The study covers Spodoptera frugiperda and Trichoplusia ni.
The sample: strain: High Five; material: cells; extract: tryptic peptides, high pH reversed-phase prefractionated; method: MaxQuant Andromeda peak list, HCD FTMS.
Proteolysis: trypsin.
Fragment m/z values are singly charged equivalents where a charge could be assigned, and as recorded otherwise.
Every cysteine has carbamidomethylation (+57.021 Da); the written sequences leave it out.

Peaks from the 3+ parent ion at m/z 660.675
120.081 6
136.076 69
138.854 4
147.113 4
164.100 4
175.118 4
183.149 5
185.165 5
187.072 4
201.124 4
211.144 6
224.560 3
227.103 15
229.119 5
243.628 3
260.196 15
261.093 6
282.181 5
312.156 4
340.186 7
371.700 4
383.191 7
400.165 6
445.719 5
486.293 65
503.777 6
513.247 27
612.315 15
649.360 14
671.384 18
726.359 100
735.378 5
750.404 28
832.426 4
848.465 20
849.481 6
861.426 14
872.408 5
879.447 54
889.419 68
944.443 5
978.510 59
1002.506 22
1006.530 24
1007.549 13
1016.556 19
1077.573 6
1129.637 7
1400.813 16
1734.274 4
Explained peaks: b6 (726.359), Imm-Y (136.076), b7 (889.419), y4 (486.293), y8 (978.510), y7 (879.447), y6 (750.404), b4 (513.247), b8 (1002.506), b5 (612.315), int(PE) (227.103), y2 (260.196), y5 (649.360), a7 (861.426), int(PEL) (340.186), Imm-F (120.081), b3 (400.165), int(DL) (229.119), int(DL-CO) (201.124), y1 (147.113)
Possible sequences:
#1 HFDLVNYLVETYPELK 0.99
Mods: none | Chemical formula: C94H138N20O27 | Share of listed intensity explained: 73% | Bonds covered: 12 of 15 | Protein match: Ankyrin repeat domain-containing protein 39 (LOC113501502, A0A7E5WCU5) | Protein positions: 144-159 | Species: Trichoplusia ni | Precursor neutral mass: 1979.003 Da | Residues whose order the peaks leave open: H1-D3, P13-E14